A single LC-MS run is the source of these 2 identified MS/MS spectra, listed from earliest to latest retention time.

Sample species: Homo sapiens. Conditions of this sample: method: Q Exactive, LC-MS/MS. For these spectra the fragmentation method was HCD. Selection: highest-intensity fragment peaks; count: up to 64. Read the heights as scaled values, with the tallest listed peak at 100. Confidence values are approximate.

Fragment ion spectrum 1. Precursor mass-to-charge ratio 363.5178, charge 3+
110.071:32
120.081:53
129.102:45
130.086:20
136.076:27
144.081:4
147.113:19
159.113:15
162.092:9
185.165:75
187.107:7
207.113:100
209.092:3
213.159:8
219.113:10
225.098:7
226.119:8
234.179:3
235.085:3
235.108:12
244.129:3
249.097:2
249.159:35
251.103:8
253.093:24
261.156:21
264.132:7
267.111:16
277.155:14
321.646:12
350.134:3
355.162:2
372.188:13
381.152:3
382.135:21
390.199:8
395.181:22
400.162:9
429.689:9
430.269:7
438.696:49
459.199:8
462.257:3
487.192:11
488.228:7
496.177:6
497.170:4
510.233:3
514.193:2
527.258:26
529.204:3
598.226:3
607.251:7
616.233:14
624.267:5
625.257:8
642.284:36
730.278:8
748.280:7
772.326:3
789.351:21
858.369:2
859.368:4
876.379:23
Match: LVSFDHENK (99%)
Protein's organism: Homo sapiens
Identified fragments:
y1+: 147.113
y2+: 261.156
y3+: 390.199
y4+: 527.258
y4++: 264.132
y5+: 642.284
y5++: 321.646
y6+: 789.351
y6++: 395.181
y7+: 876.379
y7++: 438.696
y8++: 488.228
b2+: 213.159
y1-H2O+: 129.102
y1-NH3+: 130.086
y2-NH3+: 244.129
y3-H2O+: 372.188
y4-NH3+: 510.233
y5-H2O+: 624.267
y5-NH3+: 625.257
y6-NH3+: 772.326
y7-H2O+: 858.369
y7-H2O++: 429.689
a2+: 185.165
internal VS-CO: 159.113
internal VS: 187.107
internal SF-CO: 207.113
internal DH-CO: 225.098
internal SF: 235.108
internal HE-H2O: 249.097
internal DH: 253.093
internal HE: 267.111
internal SFD: 350.134
internal HEN: 381.152
internal DHE: 382.135
internal FDH: 400.162
internal SFDH: 487.192
internal DHEN: 496.177
internal FDHE: 529.204
immonium H: 110.071
immonium F: 120.081

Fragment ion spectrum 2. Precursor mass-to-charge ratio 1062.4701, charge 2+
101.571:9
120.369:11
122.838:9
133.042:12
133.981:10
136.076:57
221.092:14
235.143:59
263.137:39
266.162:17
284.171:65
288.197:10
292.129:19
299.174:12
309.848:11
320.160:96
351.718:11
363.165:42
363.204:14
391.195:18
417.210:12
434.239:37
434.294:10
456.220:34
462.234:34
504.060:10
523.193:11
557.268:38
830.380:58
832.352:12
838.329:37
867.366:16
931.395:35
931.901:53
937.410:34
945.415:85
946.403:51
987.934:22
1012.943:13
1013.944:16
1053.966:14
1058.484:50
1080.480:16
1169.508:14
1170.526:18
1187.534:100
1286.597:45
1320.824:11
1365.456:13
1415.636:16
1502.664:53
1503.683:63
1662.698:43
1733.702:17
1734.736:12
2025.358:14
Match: VYGAAC(+57.02)SEVEIDC(+57.02)LTGDHK (99%)
Protein's organism: Homo sapiens
Identified fragments:
y2+: 284.171
y4+: 456.220
y5+: 557.268
y7+: 830.380
y8+: 945.415
y9+: 1058.484
y10+: 1187.534
y11+: 1286.597
y12+: 1415.636
y13+: 1502.664
y14+: 1662.698
y15++: 867.366
y17++: 931.395
y18++: 1012.943
b2+: 263.137
b3+: 320.160
b4+: 391.195
b5+: 462.234
b8+: 838.329
b9+: 937.410
y2-H2O+: 266.162
y10-H2O+: 1169.508
y10-NH3+: 1170.526
a2+: 235.143
a4+: 363.204
a5+: 434.239
p-NH3++: 1053.966
internal YG: 221.092
internal YGA: 292.129
internal YGAA: 363.165
immonium C(cam): 133.042
immonium Y: 136.076
y17++ M+1: 931.901